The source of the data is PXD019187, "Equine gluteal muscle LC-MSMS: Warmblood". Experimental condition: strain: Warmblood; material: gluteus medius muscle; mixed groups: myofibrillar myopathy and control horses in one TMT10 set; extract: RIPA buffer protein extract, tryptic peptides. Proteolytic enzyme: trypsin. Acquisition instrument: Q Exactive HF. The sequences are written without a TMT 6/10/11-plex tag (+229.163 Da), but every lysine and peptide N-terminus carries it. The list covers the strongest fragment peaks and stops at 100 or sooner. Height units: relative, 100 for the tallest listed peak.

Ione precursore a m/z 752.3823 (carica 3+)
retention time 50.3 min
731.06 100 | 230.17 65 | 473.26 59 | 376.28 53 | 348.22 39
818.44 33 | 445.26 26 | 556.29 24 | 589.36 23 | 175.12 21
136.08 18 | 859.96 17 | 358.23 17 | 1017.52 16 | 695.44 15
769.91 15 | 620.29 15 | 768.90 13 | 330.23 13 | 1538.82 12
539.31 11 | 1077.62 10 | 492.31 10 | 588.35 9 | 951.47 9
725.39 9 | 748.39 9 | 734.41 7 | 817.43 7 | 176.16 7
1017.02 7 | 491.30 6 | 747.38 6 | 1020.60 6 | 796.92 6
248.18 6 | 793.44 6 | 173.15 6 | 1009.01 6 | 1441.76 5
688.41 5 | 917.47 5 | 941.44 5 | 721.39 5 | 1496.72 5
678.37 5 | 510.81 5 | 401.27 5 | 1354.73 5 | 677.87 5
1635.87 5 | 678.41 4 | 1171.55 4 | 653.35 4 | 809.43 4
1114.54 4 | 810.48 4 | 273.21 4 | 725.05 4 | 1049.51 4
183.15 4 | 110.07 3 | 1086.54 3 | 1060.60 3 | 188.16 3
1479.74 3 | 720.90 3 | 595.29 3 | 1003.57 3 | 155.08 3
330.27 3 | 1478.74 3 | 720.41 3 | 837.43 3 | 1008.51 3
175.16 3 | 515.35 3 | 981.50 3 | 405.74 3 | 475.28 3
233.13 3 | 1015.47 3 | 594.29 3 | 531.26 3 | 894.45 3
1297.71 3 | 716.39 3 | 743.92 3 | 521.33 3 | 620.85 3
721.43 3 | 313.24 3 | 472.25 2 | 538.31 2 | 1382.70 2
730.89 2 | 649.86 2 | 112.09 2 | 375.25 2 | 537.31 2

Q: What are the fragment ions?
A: 731.06 [precursor-64^3], 230.17 [tag ion], 473.26 [b2], 348.22 [y3^2], 818.44 [y13^2], 445.26 [a2], 556.29 [b3-64], 175.12 [y1], 136.08 [immonium Y], 358.23 [b1], 695.44 [y3], 769.91 [y12^2], 620.29 [b3], 330.23 [a1], 1538.82 [y12], 539.31 [y7^2], 1077.62 [y7], 951.47 [b8-64], 1020.60 [y6], 793.44 [y4-17], 1441.76 [y11], 721.39 [y11^2], 1496.72 [b13-64], 678.37 [y10^2 iso1], 510.81 [y6^2], 1354.73 [y10], 677.87 [y10^2], 1635.87 [y13], 678.41 [y3-17], 1171.55 [b10-64], 653.35 [b4-64], 809.43 [y13-18^2], 1114.54 [b9-64], 1060.60 [y7-17], 1003.57 [y6-17], 155.08 [int GP], 837.43 [b6-64], 515.35 [y2-17], 405.74 [y4^2], 1015.47 [b8], 894.45 [b7-64], 1297.71 [y9], 521.33 [int YK], 620.85 [y8^2], 112.09 [immonium R-17]

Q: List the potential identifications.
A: QDM(+15.99)PPSGGYGPIDYKR (99%)

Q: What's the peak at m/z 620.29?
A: The peak at m/z 620.29 is assigned to b3, which represents the first 3 residues (QDM), charge 1+.

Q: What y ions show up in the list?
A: y1, y3, y4, y6, y7, y8, y9, y10, y11, y12 and y13.